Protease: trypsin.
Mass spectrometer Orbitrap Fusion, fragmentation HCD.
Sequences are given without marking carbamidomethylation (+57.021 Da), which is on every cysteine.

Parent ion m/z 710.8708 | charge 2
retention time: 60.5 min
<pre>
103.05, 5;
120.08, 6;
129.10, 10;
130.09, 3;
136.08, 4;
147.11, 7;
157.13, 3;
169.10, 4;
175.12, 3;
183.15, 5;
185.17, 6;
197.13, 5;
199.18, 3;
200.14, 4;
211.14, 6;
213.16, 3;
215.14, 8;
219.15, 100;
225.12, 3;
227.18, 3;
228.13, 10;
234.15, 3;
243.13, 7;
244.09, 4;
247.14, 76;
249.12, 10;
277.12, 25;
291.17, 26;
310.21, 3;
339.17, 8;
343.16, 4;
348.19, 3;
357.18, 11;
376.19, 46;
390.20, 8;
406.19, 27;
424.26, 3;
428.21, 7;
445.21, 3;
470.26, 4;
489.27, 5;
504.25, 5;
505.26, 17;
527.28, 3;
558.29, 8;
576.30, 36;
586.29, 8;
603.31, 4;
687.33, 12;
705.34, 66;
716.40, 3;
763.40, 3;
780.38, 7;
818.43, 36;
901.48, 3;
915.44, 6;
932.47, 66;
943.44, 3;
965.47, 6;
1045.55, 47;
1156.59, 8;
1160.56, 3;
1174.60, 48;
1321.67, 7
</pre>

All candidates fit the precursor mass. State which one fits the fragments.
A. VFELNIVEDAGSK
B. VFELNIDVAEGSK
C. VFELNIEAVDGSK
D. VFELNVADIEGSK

Option C, VFELNIEAVDGSK. Count the b and y ions that match: 14 for A, 14 for B, 17 for C and 12 for D.

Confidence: 99%
Peak identities: 147.11: y1; 234.15: y2; 291.17: y3; 406.19: y4; 505.26: y5; 576.30: y6; 705.34: y7; 818.43: y8; 932.47: y9; 1045.55: y10; 1174.60: y11; 1321.67: y12; 247.14: b2; 376.19: b3; 489.27: b4; 603.31: b5; 716.40: b6; 129.10: y1-H2O; 130.09: y1-NH3; 558.29: y6-H2O; 687.33: y7-H2O; 915.44: y9-NH3; 1156.59: y11-H2O; 586.29: b5-NH3; 219.15: a2; 348.19: a3; 200.14: internal LN-CO; 215.14: internal EL-CO; 225.12: internal EL-H2O; 228.13: internal LN; 243.13: internal EL; 249.12: internal FE-CO; 277.12: internal FE; 339.17: internal ELN-H2O; 343.16: internal AVDG; 357.18: internal ELN; 390.20: internal FEL; 428.21: internal NIEA; 470.26: internal ELNI; 504.25: internal FELN; 120.08: imm. F